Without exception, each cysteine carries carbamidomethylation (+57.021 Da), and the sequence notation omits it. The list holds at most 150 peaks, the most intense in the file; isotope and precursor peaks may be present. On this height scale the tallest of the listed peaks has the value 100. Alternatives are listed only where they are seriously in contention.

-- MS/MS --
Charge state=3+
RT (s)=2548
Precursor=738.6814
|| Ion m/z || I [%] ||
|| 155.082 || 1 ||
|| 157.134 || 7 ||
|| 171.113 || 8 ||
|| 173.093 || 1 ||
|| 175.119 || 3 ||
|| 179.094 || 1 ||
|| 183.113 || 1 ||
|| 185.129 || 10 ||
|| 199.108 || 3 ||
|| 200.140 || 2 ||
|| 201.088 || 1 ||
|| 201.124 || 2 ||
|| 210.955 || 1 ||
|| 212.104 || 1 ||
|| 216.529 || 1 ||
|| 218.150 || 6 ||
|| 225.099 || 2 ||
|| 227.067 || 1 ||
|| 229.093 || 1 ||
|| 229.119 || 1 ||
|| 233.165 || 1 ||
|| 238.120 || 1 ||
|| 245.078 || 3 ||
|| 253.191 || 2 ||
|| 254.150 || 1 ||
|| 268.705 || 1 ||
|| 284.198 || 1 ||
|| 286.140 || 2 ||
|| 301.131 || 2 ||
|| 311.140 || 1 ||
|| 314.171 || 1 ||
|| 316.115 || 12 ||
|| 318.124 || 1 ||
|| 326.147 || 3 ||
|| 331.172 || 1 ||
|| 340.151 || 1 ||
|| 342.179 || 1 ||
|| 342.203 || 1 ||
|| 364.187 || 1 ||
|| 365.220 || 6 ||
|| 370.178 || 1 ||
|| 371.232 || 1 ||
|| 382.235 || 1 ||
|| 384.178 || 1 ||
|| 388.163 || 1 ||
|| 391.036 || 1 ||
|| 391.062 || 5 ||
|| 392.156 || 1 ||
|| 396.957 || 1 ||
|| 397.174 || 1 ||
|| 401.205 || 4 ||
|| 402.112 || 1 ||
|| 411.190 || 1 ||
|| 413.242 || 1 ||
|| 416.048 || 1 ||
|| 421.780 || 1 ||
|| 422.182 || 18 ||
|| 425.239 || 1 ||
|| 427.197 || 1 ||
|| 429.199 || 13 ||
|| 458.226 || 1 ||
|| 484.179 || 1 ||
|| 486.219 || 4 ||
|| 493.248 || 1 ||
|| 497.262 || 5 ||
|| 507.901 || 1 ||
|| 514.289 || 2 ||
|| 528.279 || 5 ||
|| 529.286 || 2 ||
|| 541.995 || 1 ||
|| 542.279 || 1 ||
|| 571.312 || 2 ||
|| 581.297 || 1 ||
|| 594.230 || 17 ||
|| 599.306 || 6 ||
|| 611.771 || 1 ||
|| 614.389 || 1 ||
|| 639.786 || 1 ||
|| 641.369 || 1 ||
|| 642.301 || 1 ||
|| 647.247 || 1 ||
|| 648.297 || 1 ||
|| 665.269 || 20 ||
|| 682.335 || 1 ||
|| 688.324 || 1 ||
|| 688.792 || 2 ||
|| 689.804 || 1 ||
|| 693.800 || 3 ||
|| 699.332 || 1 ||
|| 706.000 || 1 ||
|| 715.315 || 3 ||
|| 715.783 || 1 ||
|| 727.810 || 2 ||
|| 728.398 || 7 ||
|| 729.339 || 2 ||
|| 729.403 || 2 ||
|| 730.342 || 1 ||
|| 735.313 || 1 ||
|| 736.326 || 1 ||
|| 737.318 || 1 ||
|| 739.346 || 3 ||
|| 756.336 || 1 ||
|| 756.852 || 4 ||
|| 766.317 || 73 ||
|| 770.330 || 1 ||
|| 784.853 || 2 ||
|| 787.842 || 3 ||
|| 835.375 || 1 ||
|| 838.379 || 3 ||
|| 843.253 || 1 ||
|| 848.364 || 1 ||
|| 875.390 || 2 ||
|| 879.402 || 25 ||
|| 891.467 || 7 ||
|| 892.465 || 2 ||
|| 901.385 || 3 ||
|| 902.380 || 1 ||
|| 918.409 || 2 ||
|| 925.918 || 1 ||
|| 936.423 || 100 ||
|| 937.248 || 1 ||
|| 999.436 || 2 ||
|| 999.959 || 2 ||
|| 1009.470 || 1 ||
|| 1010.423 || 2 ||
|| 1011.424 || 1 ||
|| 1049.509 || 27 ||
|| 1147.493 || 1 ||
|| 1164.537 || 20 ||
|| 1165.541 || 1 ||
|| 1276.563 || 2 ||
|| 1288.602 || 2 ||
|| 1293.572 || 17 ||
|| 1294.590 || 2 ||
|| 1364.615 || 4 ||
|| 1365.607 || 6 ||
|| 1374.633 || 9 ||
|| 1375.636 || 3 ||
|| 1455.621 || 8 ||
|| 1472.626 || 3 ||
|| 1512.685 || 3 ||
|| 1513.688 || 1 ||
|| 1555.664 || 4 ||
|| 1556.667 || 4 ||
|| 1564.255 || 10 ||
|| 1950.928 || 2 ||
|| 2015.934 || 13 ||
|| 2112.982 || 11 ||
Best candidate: TPGGNIYHSGDSHYSIYFAK
Estimated probability: 90%
Alternatives: none close
Modifications: none
Formula: C101H140N26O31
Calculated monoisotopic mass: 2213.0178 Da
Precursor error: +2.1 ppm
Bond coverage: 10 of 19
Neutral mass: 2213.022 Da
Stretches of unproven order: G3-N5, I6-H8, S9-H13, A19-K20
Fragment annotation: a2 (171.113); y3 2+ (183.113); b2 (199.108); y2-H2O (200.140); y2-NH3 (201.124); y2 (218.150); b3-H2O (238.120); y3 (365.220); b5 (427.197); y4 (528.279); y4 13C (529.286); y5 (641.369); y6 (728.398); y6 13C (729.403); b14-NH3 2+ (735.313); b16-NH3 2+ (835.375); y7 (891.467); y7 13C (892.465); y18-NH3 2+ (999.959); y12 (1374.633); y12 13C (1375.636); b15-H2O (1555.664); b15-H2O 13C (1556.667); y18 (2015.934); y19 (2112.982)

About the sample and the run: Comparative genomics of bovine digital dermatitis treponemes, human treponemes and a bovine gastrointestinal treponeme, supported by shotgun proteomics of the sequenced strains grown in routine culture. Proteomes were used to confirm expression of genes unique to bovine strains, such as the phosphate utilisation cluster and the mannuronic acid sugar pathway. Sample conditions: organism: Treponema phagedenis; material: cell pellet. The digestion used trypsin. Recorded on Q Exactive.